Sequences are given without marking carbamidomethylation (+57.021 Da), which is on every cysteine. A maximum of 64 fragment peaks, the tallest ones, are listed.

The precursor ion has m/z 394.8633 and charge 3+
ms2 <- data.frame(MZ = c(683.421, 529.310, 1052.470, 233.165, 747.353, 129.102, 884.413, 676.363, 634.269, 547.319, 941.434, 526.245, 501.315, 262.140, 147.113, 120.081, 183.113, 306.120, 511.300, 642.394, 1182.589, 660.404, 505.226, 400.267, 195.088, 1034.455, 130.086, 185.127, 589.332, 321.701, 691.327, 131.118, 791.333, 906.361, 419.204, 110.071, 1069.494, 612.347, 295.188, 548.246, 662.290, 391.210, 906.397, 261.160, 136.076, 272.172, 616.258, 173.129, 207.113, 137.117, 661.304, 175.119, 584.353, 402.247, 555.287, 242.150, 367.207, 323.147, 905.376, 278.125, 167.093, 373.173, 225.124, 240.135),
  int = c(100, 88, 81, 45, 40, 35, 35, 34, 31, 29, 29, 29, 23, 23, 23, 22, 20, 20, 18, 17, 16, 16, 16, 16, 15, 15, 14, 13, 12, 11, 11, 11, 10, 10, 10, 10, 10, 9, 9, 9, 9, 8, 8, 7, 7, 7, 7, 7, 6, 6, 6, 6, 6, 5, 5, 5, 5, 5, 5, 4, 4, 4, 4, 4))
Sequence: LQGHLENEDK (confidence 99%)
Molecular formula: C49H79N15O19 | Monoisotopic mass: 1181.5677 Da | Precursor mass error: +0.3 ppm | Share of listed intensity explained: 36% | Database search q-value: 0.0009 | Species: Homo sapiens
Peaks accounted for:
y_9-NH3: 1052.470
y_6: 747.353
y_1-H2O: 129.102
y_7: 884.413
y_5: 634.269
y_8: 941.434
y_9-H2O^2+: 526.245
y_2: 262.140
y_1: 147.113
y_4: 505.226
y_1-NH3: 130.086
b_4-NH3: 419.204
Imm-H: 110.071
y_9: 1069.494
y_5-H2O: 616.258
b_2: 242.150
QGH internal: 323.147
y_3-H2O: 373.173
b_2-NH3: 225.124

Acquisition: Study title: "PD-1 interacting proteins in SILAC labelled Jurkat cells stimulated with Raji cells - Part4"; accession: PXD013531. Sample: Homo sapiens. Sample details: strain: Jurkat T cells with heavy-labelled Raji B cells; material: PD-1-OST affinity-purified complexes from cell lysate; extract: Strep-Tactin affinity purification. Proteolytic enzyme: trypsin. The spectra were recorded on Orbitrap Fusion Lumos. These are deconvoluted peaks, so an ion of higher charge, the precursor included, can appear at its 1+ m/z.